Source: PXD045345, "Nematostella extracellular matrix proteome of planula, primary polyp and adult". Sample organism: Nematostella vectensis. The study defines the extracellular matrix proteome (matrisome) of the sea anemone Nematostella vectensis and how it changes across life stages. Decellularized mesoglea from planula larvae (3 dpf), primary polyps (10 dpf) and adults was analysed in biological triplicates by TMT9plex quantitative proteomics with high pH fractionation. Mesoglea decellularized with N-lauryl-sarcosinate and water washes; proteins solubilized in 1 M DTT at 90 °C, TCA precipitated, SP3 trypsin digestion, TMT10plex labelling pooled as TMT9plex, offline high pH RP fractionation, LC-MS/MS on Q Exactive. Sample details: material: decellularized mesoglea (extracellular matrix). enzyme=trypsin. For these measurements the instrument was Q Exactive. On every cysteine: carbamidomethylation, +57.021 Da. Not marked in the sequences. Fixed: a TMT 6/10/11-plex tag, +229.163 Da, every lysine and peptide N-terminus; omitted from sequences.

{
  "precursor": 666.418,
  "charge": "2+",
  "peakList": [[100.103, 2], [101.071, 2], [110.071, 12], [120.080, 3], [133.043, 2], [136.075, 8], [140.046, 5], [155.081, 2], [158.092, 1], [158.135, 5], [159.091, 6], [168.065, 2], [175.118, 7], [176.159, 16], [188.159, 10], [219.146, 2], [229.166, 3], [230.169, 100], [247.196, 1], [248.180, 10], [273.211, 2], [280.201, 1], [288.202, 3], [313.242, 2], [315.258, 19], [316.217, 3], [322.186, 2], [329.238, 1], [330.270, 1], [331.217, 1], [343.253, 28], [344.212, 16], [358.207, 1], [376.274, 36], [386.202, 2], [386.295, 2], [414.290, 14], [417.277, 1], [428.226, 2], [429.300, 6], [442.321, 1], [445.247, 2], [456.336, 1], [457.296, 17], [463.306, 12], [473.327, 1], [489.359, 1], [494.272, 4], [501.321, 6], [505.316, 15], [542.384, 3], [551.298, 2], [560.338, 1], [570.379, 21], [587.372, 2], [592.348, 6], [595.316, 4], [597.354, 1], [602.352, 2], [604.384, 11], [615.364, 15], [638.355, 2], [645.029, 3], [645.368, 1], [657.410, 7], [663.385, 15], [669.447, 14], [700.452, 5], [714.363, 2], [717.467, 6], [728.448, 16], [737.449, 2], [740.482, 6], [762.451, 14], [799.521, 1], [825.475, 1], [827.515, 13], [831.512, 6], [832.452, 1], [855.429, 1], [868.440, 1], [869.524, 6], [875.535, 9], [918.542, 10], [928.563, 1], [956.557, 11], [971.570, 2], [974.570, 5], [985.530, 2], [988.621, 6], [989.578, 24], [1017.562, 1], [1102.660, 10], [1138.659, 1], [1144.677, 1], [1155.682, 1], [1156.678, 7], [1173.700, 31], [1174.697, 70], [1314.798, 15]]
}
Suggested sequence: IASNLVEK [0.99]
Chemical formula: C54[13C]8H108N12[15N]2O17
Share of listed intensity explained: 44%
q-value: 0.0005
From protein: Uncharacterized protein (NEMVEDRAFT_v1g157977, A7RFN5)
Organism: Nematostella vectensis
Neutral mass: 1330.821 Da
Stretches of unproven order: none
Peak identities: 230.169 is whole tag; 315.258 is a1; 343.253 is b1; 376.274 is y1; 386.202 is internal ASNL; 386.295 is a2; 414.290 is b2; 473.327 is a3; 501.321 is b3; 505.316 is y2; 587.372 is a4; 597.354 is b4-H2O; 604.384 is y3; 615.364 is b4; 657.410 is prec-H2O^2+; 700.452 is a5; 717.467 is y4; 728.448 is b5; 799.521 is a6; 827.515 is b6; 831.512 is y5; 918.542 is y6; 928.563 is a7; 956.557 is b7; 971.570 is y7-H2O; 989.578 is y7